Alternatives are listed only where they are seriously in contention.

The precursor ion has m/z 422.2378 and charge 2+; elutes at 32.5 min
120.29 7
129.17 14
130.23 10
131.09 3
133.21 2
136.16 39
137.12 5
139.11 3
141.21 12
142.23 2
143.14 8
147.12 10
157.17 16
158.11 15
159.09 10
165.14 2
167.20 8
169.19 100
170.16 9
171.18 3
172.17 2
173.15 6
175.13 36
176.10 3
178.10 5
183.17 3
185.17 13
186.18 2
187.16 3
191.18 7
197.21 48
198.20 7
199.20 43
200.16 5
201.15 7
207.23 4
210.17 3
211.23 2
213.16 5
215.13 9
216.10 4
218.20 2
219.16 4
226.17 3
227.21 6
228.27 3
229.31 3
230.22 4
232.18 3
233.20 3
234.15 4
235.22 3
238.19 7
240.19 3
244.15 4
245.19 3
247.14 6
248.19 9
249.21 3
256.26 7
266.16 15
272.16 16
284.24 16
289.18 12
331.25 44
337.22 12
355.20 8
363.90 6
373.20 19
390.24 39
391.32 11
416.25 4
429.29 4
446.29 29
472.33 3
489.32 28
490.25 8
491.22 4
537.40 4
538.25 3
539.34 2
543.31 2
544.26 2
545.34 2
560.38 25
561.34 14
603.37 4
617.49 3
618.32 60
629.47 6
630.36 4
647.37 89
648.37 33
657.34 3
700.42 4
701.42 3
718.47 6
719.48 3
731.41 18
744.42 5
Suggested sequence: SVPAISNR (probable)
Modified residues: none | Molecular formula: C35H62N12O12 | Error: +0.0 ppm | Share of listed intensity explained: 25% | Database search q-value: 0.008 | Residues whose order the peaks leave open: S1-V2, I5-S6
What each peak is:
- b2-H2O, 169.19
- y1, 175.13
- y4, 489.32
- y5, 560.38
- b3, 284.24
- y1-H2O, 157.17
- b3-H2O, 266.16
- b4-H2O, 337.22
- y2, 289.18
- y4 iso1, 490.25
- b4, 355.20
- a3, 256.26
- b6-H2O, 537.40
- b2, 187.16
- y6, 657.34

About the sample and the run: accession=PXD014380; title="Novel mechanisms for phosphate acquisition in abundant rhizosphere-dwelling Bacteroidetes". The sample was taken from Flavobacterium sp. 316. The study asks how rhizosphere Flavobacterium acquire phosphorus. The model strain Flavobacterium johnsoniae DSM2064 was grown in triplicate cultures in minimal medium with replete or deplete phosphate, and proteins were analysed by label-free shotgun proteomics. Conditions of this sample: strain: DSM2064 (UW101); treatment: phosphate replete; dose: 1.4 mM KH2PO4; medium: Minimal A medium with glucose. The peptides come from proteins digested with trypsin. MS used: Orbitrap Fusion ETD. Low-resolution MS/MS; allow 0.5 m/z on fragment masses.